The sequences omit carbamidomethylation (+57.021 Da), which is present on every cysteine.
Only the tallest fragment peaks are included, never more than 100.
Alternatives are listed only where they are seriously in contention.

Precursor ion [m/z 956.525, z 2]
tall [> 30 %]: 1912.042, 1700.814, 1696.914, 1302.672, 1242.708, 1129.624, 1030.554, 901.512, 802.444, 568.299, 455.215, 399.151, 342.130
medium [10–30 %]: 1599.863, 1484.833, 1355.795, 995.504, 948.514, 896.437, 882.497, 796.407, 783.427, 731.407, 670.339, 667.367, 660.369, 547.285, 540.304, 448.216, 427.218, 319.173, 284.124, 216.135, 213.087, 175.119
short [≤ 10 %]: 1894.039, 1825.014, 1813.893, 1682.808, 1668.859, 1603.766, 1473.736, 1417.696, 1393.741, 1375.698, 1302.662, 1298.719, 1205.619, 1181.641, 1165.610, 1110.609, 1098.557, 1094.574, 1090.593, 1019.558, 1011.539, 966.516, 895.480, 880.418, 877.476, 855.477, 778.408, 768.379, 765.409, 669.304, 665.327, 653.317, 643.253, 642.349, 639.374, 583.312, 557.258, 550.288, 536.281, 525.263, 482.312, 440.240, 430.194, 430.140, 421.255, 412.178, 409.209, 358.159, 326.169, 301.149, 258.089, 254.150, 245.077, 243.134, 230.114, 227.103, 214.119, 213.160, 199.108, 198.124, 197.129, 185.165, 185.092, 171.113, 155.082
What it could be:
1. SKPDELLVEVAALVESGR	99%
Calculated mass: 1911.0313 Da
Protein: DNA-binding protein (SRIMR7_01325, A0ABY3YS66)
Taxon: Streptomyces rimosus
Observed mass: 1911.035 Da
Order taken from the database: S16-G17
Peak annotations: 175.12 y1; 319.17 y3; 448.22 y4; 547.29 y5; 660.37 y6; 731.41 y7; 802.44 y8; 901.51 y9; 1030.55 y10; 1129.62 y11; 1242.71 y12; 1355.80 y13; 1484.83 y14; 1599.86 y15; 1696.91 y16; 1825.01 y17; 216.14 b2; 557.26 b5; 670.34 b6; 783.43 b7; 882.50 b8; 1011.54 b9; 1110.61 b10; 1181.64 b11; 198.12 b2-H2O; 199.11 b2-NH3; 653.32 b6-NH3; 765.41 b7-H2O; 642.35 a6; 1912.04 p; 171.11 internal-VA; 185.09 internal-PD-CO; 185.17 internal-LV-CO; 213.09 internal-PD; 213.16 internal-LV; 243.13 internal-EL; 245.08 internal-DE; 342.13 internal-PDE; 358.16 internal-DEL; 455.22 internal-PDEL; 568.30 internal-PDELL; 667.37 internal-PDELLV

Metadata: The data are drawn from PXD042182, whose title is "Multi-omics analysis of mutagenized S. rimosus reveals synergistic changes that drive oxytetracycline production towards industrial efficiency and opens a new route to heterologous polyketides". The origin of the sample is Streptomyces rimosus subsp. rimosus. Conditions of this sample: material: cells. Enzymatic digestion was performed using trypsin. For these measurements the instrument was Q Exactive HF. Fragments with a clear isotope pattern were recalculated as singly charged ions.